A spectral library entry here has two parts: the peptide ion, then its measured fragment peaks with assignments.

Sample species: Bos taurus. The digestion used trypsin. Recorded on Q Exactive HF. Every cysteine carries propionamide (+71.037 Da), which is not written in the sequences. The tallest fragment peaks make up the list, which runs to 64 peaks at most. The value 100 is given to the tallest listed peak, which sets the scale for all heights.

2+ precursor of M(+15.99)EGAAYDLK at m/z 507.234
1. 72.081 (int. 11)
2. 84.045 (int. 10) (immonium E-H2O)
3. 84.081 (int. 10) (immonium K-NH3)
4. 86.097 (int. 17) (immonium L/I)
5. 102.056 (int. 25) (immonium E)
6. 120.081 (int. 31)
7. 129.102 (int. 21) (y1-H2O)
8. 130.087 (int. 18) (y1-NH3)
9. 138.358 (int. 5)
10. 141.066 (int. 6)
11. 143.081 (int. 6) (internal-AA)
12. 144.683 (int. 5)
13. 147.113 (int. 35) (y1)
14. 165.103 (int. 6)
15. 169.060 (int. 12) (internal-EG-H2O)
16. 173.090 (int. 5)
17. 175.119 (int. 8)
18. 187.071 (int. 10) (internal-EG)
19. 201.124 (int. 6) (internal-DL-CO)
20. 209.610 (int. 5)
21. 212.970 (int. 16)
22. 229.117 (int. 6) (internal-DL)
23. 233.273 (int. 5)
24. 252.098 (int. 9)
25. 258.145 (int. 26)
26. 260.829 (int. 5)
27. 276.157 (int. 26)
28. 316.096 (int. 100) (b3-H2O)
29. 325.497 (int. 6)
30. 334.106 (int. 7) (b3)
31. 344.174 (int. 8)
32. 359.138 (int. 13)
33. 366.177 (int. 9)
34. 375.224 (int. 28) (y3)
35. 382.704 (int. 6)
36. 387.132 (int. 48) (b4-H2O)
37. 390.212 (int. 6)
38. 392.184 (int. 7) (internal-YDL)
39. 394.171 (int. 11)
40. 414.202 (int. 6)
41. 458.169 (int. 18) (b5-H2O)
42. 465.725 (int. 6)
43. 466.226 (int. 32)
44. 475.229 (int. 8)
45. 538.289 (int. 32) (y4)
46. 553.269 (int. 17)
47. 609.319 (int. 27) (y5)
48. 680.363 (int. 24) (y6)
49. 681.342 (int. 14)
How sure: 98%

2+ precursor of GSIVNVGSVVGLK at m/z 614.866
1. 86.097 (int. 100) (immonium L/I)
2. 105.182 (int. 5)
3. 110.072 (int. 8)
4. 115.087 (int. 7)
5. 120.082 (int. 7)
6. 120.161 (int. 7)
7. 120.645 (int. 5)
8. 129.102 (int. 18) (y1-H2O)
9. 130.087 (int. 6) (y1-NH3)
10. 136.075 (int. 12)
11. 141.102 (int. 15)
12. 143.082 (int. 9)
13. 147.113 (int. 14) (y1)
14. 169.097 (int. 16)
15. 185.165 (int. 7)
16. 186.123 (int. 10) (internal-VN-CO)
17. 207.113 (int. 7)
18. 212.970 (int. 20)
19. 214.119 (int. 12) (internal-VN)
20. 240.134 (int. 72) (b3-H2O)
21. 244.096 (int. 8)
22. 258.145 (int. 33) (b3)
23. 317.219 (int. 17) (y3)
24. 329.221 (int. 9) (a4)
25. 357.212 (int. 9) (b4)
26. 412.306 (int. 7)
27. 416.287 (int. 9) (y4)
28. 454.226 (int. 11) (b5-NH3)
29. 602.380 (int. 7) (y6)
30. 631.324 (int. 12)
31. 659.410 (int. 70) (y7)
32. 667.296 (int. 7)
33. 726.276 (int. 6)
34. 758.479 (int. 27) (y8)
35. 872.512 (int. 53) (y9)
36. 956.001 (int. 8)
37. 971.584 (int. 21) (y10)
How sure: 99%

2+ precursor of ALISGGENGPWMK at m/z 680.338
1. 101.072 (int. 5)
2. 107.174 (int. 5)
3. 115.088 (int. 6)
4. 120.080 (int. 31)
5. 129.102 (int. 87) (y1-H2O)
6. 130.086 (int. 10) (y1-NH3)
7. 136.076 (int. 40)
8. 147.113 (int. 20) (y1)
9. 156.779 (int. 6)
10. 157.133 (int. 61) (a2)
11. 160.042 (int. 9)
12. 172.198 (int. 5)
13. 173.129 (int. 12) (internal-IS-CO)
14. 185.092 (int. 9)
15. 185.128 (int. 83) (b2)
16. 199.181 (int. 13)
17. 201.124 (int. 24) (internal-IS)
18. 204.512 (int. 6)
19. 212.958 (int. 20)
20. 212.982 (int. 10)
21. 213.086 (int. 7)
22. 253.190 (int. 9)
23. 258.145 (int. 8) (internal-ISG)
24. 278.153 (int. 8) (y2)
25. 298.213 (int. 12) (b3)
26. 311.169 (int. 7)
27. 341.157 (int. 6)
28. 531.733 (int. 7) (y10^2)
29. 561.287 (int. 12) (y4)
30. 596.253 (int. 6)
31. 618.303 (int. 16) (y5)
32. 732.349 (int. 12) (y6)
33. 918.420 (int. 11) (y8)
34. 975.436 (int. 51) (y9)
35. 1062.465 (int. 100) (y10)
36. 1175.554 (int. 24) (y11)
How sure: 99%